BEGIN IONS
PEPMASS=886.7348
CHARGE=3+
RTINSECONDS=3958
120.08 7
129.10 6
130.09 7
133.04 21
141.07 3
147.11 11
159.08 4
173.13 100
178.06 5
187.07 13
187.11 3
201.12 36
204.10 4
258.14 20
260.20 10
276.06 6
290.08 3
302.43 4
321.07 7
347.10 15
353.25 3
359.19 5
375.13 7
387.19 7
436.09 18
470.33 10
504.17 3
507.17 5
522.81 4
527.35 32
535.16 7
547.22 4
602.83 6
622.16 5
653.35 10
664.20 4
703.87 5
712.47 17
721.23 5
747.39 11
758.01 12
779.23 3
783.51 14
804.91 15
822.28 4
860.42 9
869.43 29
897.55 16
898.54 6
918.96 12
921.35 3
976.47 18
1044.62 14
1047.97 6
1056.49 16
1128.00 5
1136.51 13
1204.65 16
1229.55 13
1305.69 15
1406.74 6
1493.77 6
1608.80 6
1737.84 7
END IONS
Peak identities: 147.11 [y_1+ +K] | 260.20 [y_2+ +L] | 470.33 [y_4+ +PL] | 527.35 [y_5+ +G] | 712.47 [y_6+ +K[Carbamidomethyl]] | 783.51 [y_7+ +A] | 897.55 [y_8+ +N] | 1044.62 [y_9+ +F] | 522.81 [y_9++] | 1204.65 [y_10+ +C[Carbamidomethyl]] | 602.83 [y_10++] | 1305.69 [y_11+ +T] | 653.35 [y_11++] | 1406.74 [y_12+ +T] | 703.87 [y_12++] | 1493.77 [y_13+ +S] | 747.39 [y_13++] | 1608.80 [y_14+ +D] | 804.91 [y_14++] | 1737.84 [y_15+ +E] | 869.43 [y_15++] | 918.96 [y_16++ +V] | 976.47 [y_17++ +D] | 1056.49 [y_18++ +C[Carbamidomethyl]] | 1136.51 [y_19++ +C[Carbamidomethyl]] | 1229.55 [y_21++ +GE] | 201.12 [b_2+ +SL] | 258.14 [b_3+ +G] | 387.19 [b_4+ +E] | 547.22 [b_5+ +C[Carbamidomethyl]] | 822.28 [b_7+ +C[Carbamidomethyl]D] | 921.35 [b_8+ +V] | 129.10 [y_1-H2O+] | 130.09 [y_1-NH3+] | 860.42 [y_15-H2O++] | 1047.97 [y_18-NH3++] | 1128.00 [y_19-NH3++] | 173.13 [a_2+] | 359.19 [a_4+] | 159.08 [internal GE-CO] | 187.07 [internal GE] | 276.06 [internal C[Carbamidomethyl]D] | 290.08 [internal EC[Carbamidomethyl]] | 321.07 [internal C[Carbamidomethyl]C[Carbamidomethyl]] | 347.10 [internal GEC[Carbamidomethyl]] | 375.13 [internal C[Carbamidomethyl]DV] | 436.09 [internal C[Carbamidomethyl]C[Carbamidomethyl]D] | 535.16 [internal C[Carbamidomethyl]C[Carbamidomethyl]DV] | 120.08 [imm F] | 133.04 [imm C(cam)]
Peptide call: SLGEC[Carbamidomethyl]C[Carbamidomethyl]DVEDSTTC[Carbamidomethyl]FNAK[Carbamidomethyl]GPLLK - probable
Mods: carbamidomethylation on C5, carbamidomethylation on C6, carbamidomethylation on C14 and carbamidomethylation on K18
Formula: C109H176N30O41S3
Monoisotopic mass: 2657.1771 Da
Precursor mass error: +2.0 ppm
Intensity explained: 91%
Bond coverage: 20 of 22
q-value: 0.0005
Protein: Vitamin D-binding protein (GC, P02774)
Location: 371-393
Taxon: Homo sapiens
Stretches of unproven order: S1-L2, P20-L21

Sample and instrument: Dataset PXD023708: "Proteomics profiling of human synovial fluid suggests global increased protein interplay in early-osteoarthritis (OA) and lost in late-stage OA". Species sampled: Homo sapiens. Sample details: material: synovial fluid; clinical group: knee osteoarthritis. Proteolytic enzyme: trypsin. Acquisition details: instrument Q Exactive HF-X, fragmentation HCD.